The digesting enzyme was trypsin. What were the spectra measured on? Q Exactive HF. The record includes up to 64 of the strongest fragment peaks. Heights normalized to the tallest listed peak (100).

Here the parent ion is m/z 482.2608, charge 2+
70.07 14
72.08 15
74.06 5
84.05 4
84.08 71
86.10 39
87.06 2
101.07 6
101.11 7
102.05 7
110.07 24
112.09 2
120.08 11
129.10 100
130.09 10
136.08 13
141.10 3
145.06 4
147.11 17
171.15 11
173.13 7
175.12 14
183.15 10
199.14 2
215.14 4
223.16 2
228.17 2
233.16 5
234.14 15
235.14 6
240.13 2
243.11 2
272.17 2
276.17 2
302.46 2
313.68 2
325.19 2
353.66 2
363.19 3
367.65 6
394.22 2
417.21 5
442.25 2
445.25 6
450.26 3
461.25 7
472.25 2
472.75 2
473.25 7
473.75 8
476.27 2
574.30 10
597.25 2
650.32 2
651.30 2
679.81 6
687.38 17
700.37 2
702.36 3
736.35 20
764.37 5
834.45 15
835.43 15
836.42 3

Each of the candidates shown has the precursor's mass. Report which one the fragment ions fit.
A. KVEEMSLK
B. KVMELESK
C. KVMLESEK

Option B: KVMELESK.

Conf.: 0.99
Ions assigned: y_1-H2O = 129.10 | immonium K-NH3 = 84.08 | immonium L/I = 86.10 | y_6 = 736.35 | y_1 = 147.11 | immonium V = 72.08 | y_7 = 835.43 | y_2 = 234.14 | y_1-NH3 = 130.09 | p-NH3++ = 473.75 | a_1 = 101.11 | immonium E = 102.05 | p-H2O++ = 473.25 | immonium E-H2O = 84.05 | y_3 = 363.19 | b_2 = 228.17 | y_4 = 476.27